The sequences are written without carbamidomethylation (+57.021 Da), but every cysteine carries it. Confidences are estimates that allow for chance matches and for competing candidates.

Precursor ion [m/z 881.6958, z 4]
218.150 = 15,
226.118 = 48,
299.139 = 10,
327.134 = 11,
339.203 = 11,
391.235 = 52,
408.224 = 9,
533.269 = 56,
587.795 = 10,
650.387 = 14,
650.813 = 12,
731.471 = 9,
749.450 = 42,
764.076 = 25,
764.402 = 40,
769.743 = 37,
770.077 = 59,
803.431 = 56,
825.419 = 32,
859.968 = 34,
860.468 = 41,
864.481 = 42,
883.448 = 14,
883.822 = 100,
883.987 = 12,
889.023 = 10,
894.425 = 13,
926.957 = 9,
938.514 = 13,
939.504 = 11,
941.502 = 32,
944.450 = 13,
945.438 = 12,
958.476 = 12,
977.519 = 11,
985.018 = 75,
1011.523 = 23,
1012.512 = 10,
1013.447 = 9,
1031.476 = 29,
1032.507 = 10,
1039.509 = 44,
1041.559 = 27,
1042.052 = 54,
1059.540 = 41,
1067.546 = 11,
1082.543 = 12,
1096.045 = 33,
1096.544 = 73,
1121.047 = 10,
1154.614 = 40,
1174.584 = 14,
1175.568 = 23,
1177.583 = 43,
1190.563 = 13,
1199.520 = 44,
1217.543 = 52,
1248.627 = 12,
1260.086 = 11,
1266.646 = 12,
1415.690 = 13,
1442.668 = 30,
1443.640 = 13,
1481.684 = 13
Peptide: YYFYHGLSWPQLSYIAEDENGKIVGYVLAK
Confidence in the match: 90%
Modifications: none; Formula: C169H239N37O46; Calculated mass: 3522.7500 Da; Share of listed intensity explained: 38%; Cleavages seen: 10 of 29; Source protein: N-alpha-acetyltransferase 10 (NAA10, P41227); Position in protein: 30-59; Measured neutral mass: 3522.754 Da; Stretches of unproven order: F3-W9, P10-Q11, A16-I23, G25-L28, A29-K30
Ions assigned: 985.018 [y(18)²⁺], 770.077 [y(21)³⁺+i], 803.431 [y(15)²⁺], 1042.052 [y(19)²⁺+i], 1217.543 [b(9)], 1199.520 [b(9)-H2O], 749.450 [y(7)], 860.468 [y(16)²⁺+i], 769.743 [y(21)³⁺], 859.968 [y(16)²⁺], 941.502 [y(17)²⁺], 1442.668 [b(11)], 1041.559 [y(19)²⁺], 218.150 [y(2)], 650.387 [y(6)], 339.203 [internal PQL], 327.134 [b(2)], 299.139 [a(2)], 1013.447 [b(8)-H2O]

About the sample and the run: The biological source of the sample is Homo sapiens. The study compares two commercial phosphotyrosine antibodies (P-Tyr-1000 and 4G10) for enriching tyrosine-phosphorylated peptides in label-free phosphoproteomics. The workflow was then applied to U87 glioma cells with or without the constitutively active EGFRvIII mutation, each treated with or without the tyrosine kinase inhibitor erlotinib. Recorded for this sample: strain: U87 glioma cell line; genotype: wild type (parental, without EGFRvIII); treatment: erlotinib; extract: phosphotyrosine immunoprecipitation. Cleaved with trypsin. The data were collected using HCD fragmentation.